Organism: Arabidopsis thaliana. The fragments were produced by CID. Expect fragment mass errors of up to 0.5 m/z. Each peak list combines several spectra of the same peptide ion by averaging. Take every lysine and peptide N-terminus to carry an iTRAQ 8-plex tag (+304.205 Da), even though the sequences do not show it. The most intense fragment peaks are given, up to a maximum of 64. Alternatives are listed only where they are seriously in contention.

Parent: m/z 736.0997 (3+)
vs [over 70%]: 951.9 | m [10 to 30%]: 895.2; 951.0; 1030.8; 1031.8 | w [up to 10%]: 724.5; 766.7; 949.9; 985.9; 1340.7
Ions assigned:
- y10 2+, 895.2
- y3, 1030.8
What it could be: {"LSEEDQAVFKK": 0.60, "something unlisted": 0.40}